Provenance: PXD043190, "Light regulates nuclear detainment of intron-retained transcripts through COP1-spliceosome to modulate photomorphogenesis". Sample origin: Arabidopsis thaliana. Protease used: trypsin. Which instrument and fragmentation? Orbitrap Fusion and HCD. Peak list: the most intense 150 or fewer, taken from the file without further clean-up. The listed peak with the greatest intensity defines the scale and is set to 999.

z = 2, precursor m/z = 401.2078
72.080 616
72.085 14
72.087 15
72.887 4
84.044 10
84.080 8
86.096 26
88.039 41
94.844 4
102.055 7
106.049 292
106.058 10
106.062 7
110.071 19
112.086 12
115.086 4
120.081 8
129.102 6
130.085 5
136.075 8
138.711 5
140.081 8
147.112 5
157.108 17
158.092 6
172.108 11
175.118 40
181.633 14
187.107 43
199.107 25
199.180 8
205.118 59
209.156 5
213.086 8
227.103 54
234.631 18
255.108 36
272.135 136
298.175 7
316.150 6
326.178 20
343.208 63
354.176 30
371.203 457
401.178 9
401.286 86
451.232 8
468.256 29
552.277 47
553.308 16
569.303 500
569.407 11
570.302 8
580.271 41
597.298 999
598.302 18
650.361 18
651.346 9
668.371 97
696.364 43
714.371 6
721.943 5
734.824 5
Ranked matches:
1) RDVPEVS - very strong
Modifications: none
Elemental formula: C33H56N10O13
Matched intensity: 88%
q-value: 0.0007
Species: Arabidopsis thaliana
Peptide ends: one end was not made by the enzyme
Annotated peaks: 106.049: y1, 205.118: y2, 272.135: b2, 371.203: b3, 468.256: b4, 234.631: b4 2+, 597.298: b5, 696.364: b6, 88.039: y1-H2O, 187.107: y2-H2O, 316.150: y3-H2O, 255.108: b2-NH3, 354.176: b3-NH3, 451.232: b4-NH3, 580.271: b5-NH3, 343.208: a3, 569.303: a5, 668.371: a6, 199.107: int PE-CO, 227.103: int PE, 72.080: imm(V), 84.044: imm(E-H2O), 102.055: imm(E), 112.086: imm(R-NH3), 570.302: a5 isotope, 598.302: b5 isotope